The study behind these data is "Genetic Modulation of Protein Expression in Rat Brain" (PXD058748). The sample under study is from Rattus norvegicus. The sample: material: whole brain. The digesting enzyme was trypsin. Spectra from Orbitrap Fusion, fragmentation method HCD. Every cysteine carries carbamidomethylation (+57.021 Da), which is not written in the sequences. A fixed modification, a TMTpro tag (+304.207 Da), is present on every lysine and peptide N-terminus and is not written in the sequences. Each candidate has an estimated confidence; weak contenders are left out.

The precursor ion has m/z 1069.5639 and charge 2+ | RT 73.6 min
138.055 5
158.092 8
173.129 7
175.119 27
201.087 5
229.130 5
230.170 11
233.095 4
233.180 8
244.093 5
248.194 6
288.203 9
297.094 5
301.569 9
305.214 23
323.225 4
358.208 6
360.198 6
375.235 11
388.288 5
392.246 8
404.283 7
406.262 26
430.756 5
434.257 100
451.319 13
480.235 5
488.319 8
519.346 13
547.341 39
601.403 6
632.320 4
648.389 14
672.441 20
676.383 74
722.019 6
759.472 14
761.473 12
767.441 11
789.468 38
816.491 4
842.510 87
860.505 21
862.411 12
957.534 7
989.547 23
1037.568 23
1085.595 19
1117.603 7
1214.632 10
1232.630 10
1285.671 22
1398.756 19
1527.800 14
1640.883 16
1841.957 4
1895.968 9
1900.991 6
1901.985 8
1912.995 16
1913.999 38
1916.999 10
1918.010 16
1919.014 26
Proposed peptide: EIEIAEQDM(ox)SALISLR
Assignment confidence: highly likely
Modifications: oxidation on M9
Formula: C85[13C]7H157N21[15N]2O32S
Theoretical neutral mass: 2137.1261 Da
Precursor mass error: -6.0 ppm
Explained intensity: 72%
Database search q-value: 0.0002
From protein: S-adenosylhomocysteine hydrolase-like protein 1 (Ahcyl1, B5DFN2)
Residues: 72-87
Species: Rattus norvegicus
Order taken from the database: none
Annotation:
138.055 5 n/a
158.092 8 y1-17
173.129 7 n/a
175.119 27 y1
201.087 5 int(AE)
229.130 5 n/a
230.170 11 n/a
233.095 4 n/a
233.180 8 n/a
244.093 5 int(QD)
248.194 6 n/a
288.203 9 y2
297.094 5 n/a
301.569 9 n/a
305.214 23 cleaved tag
323.225 4 n/a
358.208 6 y3-17
360.198 6 n/a
375.235 11 y3
388.288 5 n/a
392.246 8 n/a
404.283 7 n/a
406.262 26 a1
430.756 5 n/a
434.257 100 b1
451.319 13 n/a
480.235 5 n/a
488.319 8 y4
519.346 13 a2
547.341 39 b2
601.403 6 y5
632.320 4 n/a
648.389 14 a3
672.441 20 y6
676.383 74 b3
722.019 6 n/a
759.472 14 y7
761.473 12 a4
767.441 11 n/a
789.468 38 b4
816.491 4 n/a
842.510 87 y8-64
860.505 21 b5
862.411 12 n/a
957.534 7 y9-64
989.547 23 b6
1037.568 23 prec-64^2+
1085.595 19 y10-64
1117.603 7 b7
1214.632 10 b8-18
1232.630 10 b8
1285.671 22 y12-64
1398.756 19 y13-64
1527.800 14 y14-64
1640.883 16 y15-64
1841.957 4 n/a
1895.968 9 n/a
1900.991 6 n/a
1901.985 8 n/a
1912.995 16 n/a
1913.999 38 n/a
1916.999 10 n/a
1918.010 16 n/a
1919.014 26 n/a